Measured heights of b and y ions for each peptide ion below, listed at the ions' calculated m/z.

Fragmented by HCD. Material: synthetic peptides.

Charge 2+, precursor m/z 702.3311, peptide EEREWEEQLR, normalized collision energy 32
175.119,95 y1
288.203,17 y2
416.262,34 y3
545.304,37 y4
573.289,50 y8^2
637.810,100 y9^2
674.347,42 y5
859.358,21 b6
860.426,37 y6
988.401,28 b7
1116.459,26 b8

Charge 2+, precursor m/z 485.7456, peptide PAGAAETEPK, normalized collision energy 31
147.113,11 y1
169.097,51 b2
244.166,60 y2
297.156,12 b4
368.193,8 b5
674.336,31 y6
727.326,11 b8
802.394,100 y8
873.431,83 y9

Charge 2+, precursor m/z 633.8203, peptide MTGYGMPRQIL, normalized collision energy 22
132.102,25 y1
233.095,49 b2
245.186,15 y2
453.180,15 b4
510.202,12 b5
511.731,11 b9^2
517.776,16 y9^2
568.273,88 b10^2
626.398,100 y5
641.242,25 b6
757.439,20 y6
814.460,86 y7
977.524,11 y8
1022.455,45 b9
1034.545,75 y9
1135.593,26 y10

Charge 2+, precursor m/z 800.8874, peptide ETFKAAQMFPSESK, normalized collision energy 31
147.113,11 y1
231.098,12 b2
234.145,33 y2
363.187,4 y3
378.166,3 b3
450.219,8 y4
506.261,4 b4
547.272,100 y5
577.298,17 b5
612.308,24 y11^2
648.335,4 b6
685.842,17 y12^2
694.341,32 y6
736.366,9 y13^2
776.394,4 b7
825.381,19 y7
907.434,10 b8
953.440,20 y8
1024.477,38 y9
1054.503,17 b9
1095.514,64 y10
1223.609,14 y11
1367.630,3 b12

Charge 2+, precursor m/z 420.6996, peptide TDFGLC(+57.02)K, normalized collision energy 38
147.113,34 y1
217.082,29 b2
307.143,100 y2
420.228,26 y3
477.249,44 y4
624.317,24 y5
739.344,8 y6

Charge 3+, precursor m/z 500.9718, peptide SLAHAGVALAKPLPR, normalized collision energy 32
175.119,2 y1
201.123,13 b2
241.658,7 y4^2
272.172,7 y2
305.705,5 y5^2
341.224,2 y6^2
354.195,1 b8^2
385.256,3 y3
397.766,2 y7^2
409.219,6 b4
410.737,1 b9^2
433.285,4 y8^2
480.257,6 b5
482.309,100 y4
482.819,1 y9^2
511.329,8 y10^2
537.278,4 b6
546.848,21 y11^2
558.830,1 b12^2
610.404,12 y5
615.372,16 b13^2
615.378,16 y12^2
636.346,10 b7
650.896,16 y13^2
681.441,15 y6
707.383,21 b8
794.525,5 y7
820.468,12 b9
865.562,5 y8
891.505,10 b10
964.630,1 y9
1019.600,1 b11
1021.652,4 y10
1092.689,4 y11

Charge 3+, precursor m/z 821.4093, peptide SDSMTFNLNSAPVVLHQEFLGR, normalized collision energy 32
175.119,15 y1
203.066,27 b2
232.140,14 y2
290.098,50 b3
345.224,7 y3
375.201,6 y6^2
443.730,12 y7^2
492.293,15 y4
522.186,8 b5
549.806,14 y9^2
599.341,4 y10^2
621.336,14 y5
647.867,79 y11^2
683.385,20 y12^2
726.902,16 y13^2
749.394,32 y6
783.923,36 y14^2
840.465,18 y15^2
886.453,58 y7
896.382,6 b8
897.487,19 y16^2
971.021,11 y17^2
999.537,44 y8
1021.545,7 y18^2
1098.605,27 y9
1197.674,9 y10
1294.727,100 y11
1365.764,11 y12
1452.796,9 y13
1566.839,8 y14
1679.923,3 y15

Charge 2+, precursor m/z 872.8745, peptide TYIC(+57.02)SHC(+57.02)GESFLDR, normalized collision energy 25
175.119,23 y1
265.118,26 b2
637.330,26 y5
684.277,28 y11^2
740.819,100 y12^2
823.394,26 y7
983.425,68 y8
1120.484,32 y9
1367.547,28 y11

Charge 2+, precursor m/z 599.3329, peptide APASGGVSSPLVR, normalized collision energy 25
169.097,27 b2
175.119,7 y1
240.134,23 b3
327.166,18 b4
384.188,7 b5
441.209,8 b6
479.769,2 y10^2
484.324,12 y4
515.288,4 y11^2
540.278,22 b7
563.814,100 y12^2
571.356,13 y5
627.310,6 b8
658.388,59 y6
714.342,3 b9
757.457,13 y7
814.478,24 y8
871.500,47 y9
924.479,1 b11
958.532,55 y10
1023.547,2 b12
1029.569,42 y11

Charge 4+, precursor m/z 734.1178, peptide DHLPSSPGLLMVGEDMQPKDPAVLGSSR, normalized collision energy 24
175.119,3 y1
253.093,5 b2
366.177,10 b3
396.188,2 b8^2
406.204,10 y4
452.730,15 b9^2
509.272,32 b10^2
519.289,7 y5
563.814,5 y11^2
574.792,14 b11^2
595.965,3 y17^3
618.357,2 y6
624.326,9 b12^2
627.844,2 y12^2
637.294,5 b6
639.645,5 y18^3
677.340,6 y19^3
678.333,3 b19^3
693.364,6 y13^2
717.358,2 b14^2
734.042,71 y21^3
750.877,6 y14^2
766.392,6 y22^3
786.447,9 y8
791.368,16 b8
795.403,2 y23^3
815.399,17 y15^2
843.422,3 b24^3
843.909,100 y16^2
891.440,3 b26^3
893.444,59 y17^2
894.459,35 y26^3
901.474,3 y9
904.452,31 b9
920.451,2 b27^3
958.964,51 y18^2
1015.506,12 y19^2
1017.536,23 b10
1074.509,2 b20^2
1100.559,2 y21^2
1126.621,7 y11
1148.577,11 b11
1158.554,4 b22^2
1208.088,2 b23^2

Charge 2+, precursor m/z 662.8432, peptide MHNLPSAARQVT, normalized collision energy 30
110.071,3 H immonium
120.066,5 y1
219.134,1 y2
269.107,69 b2
383.150,48 b3
496.234,29 b4
503.294,3 y4
553.780,4 b10^2
597.323,21 y11^2
603.314,16 b11^2
732.400,6 y7
829.453,100 y8
942.537,23 y9
1056.580,45 y10

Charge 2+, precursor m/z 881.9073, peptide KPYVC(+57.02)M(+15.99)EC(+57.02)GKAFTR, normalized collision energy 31
175.119,39 y1
226.155,29 b2
276.167,15 y2
389.218,36 b3
488.287,37 b4
494.272,19 y4
638.268,26 y10^2
679.389,17 y6
687.802,20 y11^2
817.860,100 y13^2
839.419,24 y7
968.462,30 y8
1275.528,27 y10
1374.596,22 y11
1537.660,19 y12